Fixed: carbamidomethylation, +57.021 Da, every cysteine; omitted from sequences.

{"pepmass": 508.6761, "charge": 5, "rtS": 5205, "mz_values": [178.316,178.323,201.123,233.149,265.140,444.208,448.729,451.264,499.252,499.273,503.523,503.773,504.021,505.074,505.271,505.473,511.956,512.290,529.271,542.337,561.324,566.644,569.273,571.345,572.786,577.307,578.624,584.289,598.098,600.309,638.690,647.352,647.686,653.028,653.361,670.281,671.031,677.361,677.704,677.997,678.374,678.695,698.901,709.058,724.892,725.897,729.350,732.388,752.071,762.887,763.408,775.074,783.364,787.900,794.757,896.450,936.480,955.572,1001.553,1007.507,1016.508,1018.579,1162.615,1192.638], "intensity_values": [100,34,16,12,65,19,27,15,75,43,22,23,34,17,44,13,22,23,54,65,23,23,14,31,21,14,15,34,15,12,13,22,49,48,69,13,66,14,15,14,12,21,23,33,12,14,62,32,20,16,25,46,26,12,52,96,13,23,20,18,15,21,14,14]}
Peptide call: LSQIVIHFKEPSHYIFAPEQR
Estimated confidence: 0.99
Modified residues: none; Theoretical neutral mass: 2538.3383 Da; Precursor mass error: +2.3 ppm; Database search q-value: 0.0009
Fragment matches:
201.12 → b2
265.14 → y4^2
505.07 → precursor-H2O^5
505.27 → precursor-NH3^5
505.47 → precursor-NH3^5+i
511.96 → c13^3
512.29 → c13^3+i
529.27 → y4
542.34 → c9^2
572.79 → z9^2
584.29 → z5
600.31 → y5
647.35 → b16^3
647.69 → b16^3+i
653.03 → c16^3
653.36 → c16^3+i
671.03 → b17^3
698.90 → c12^2
709.06 → c18^3
729.35 → z12^2
732.39 → z18^3
752.07 → c19^3
775.07 → z19^3
794.76 → c20^3
955.57 → c8
1007.51 → z8

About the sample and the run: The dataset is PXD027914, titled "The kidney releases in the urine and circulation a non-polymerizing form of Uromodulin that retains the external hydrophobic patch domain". Experimental condition: organism: Homo sapiens; method: Orbitrap Fusion Lumos, trypsin digest, EThcD. The proteins were cleaved with trypsin. Fragmentation = EThcD.